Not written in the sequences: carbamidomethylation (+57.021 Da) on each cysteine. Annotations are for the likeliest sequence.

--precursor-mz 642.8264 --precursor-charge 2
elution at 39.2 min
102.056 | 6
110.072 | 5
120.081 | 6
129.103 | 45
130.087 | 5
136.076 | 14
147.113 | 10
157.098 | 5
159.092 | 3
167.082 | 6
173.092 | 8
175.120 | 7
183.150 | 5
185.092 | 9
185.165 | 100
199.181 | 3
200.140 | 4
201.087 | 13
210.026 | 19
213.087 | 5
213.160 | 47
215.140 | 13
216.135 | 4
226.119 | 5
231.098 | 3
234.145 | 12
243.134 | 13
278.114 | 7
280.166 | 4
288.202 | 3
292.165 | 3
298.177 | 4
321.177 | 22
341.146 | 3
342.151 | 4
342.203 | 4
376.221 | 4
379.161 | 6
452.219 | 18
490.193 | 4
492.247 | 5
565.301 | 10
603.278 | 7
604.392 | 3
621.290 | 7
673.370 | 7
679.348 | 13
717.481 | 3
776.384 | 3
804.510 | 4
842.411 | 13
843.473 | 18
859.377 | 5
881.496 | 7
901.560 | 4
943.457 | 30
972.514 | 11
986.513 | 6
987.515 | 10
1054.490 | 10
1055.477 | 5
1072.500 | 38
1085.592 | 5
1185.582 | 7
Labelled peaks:
147.113: y1
234.145: y2
321.177: y3
452.219: y4
565.301: y5
679.348: y6
842.411: y7
943.457: y8
1072.500: y9
1185.582: y10
213.160: b2
342.203: b3
129.103: y1-H2O
130.087: y1-NH3
216.135: y2-H2O
1054.490: y9-H2O
1055.477: y9-NH3
185.165: a2
213.087: internal-ET-H2O
215.140: internal-LE-CO
231.098: internal-ET
243.134: internal-LE
278.114: internal-YN
379.161: internal-TYN
492.247: internal-TYNL
102.056: imm. E
136.076: imm. Y
What it could be:
* VLETYNLMSSK (confidence 99%)
Modified residues: none
Elemental formula: C56H93N13O19S
Precursor mass error: -3.8 ppm
Share of listed intensity explained: 67%
Backbone bonds with an ion: 10 of 10
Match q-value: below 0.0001
Source protein: Ribonucleoside-diphosphate reductase (FUG_LOCUS89440, A0A2H3HAQ4)
Species: Gibberella zeae
Observed mass: 1283.638 Da

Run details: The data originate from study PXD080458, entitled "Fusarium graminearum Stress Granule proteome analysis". Organism(s): Fusarium graminearum. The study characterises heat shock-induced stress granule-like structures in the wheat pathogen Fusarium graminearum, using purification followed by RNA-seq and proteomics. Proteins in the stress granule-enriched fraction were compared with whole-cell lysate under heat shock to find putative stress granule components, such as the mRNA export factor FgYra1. The sample: extract: stress granule-enriched fraction. Proteolysis was carried out with trypsin. Run on Q Exactive.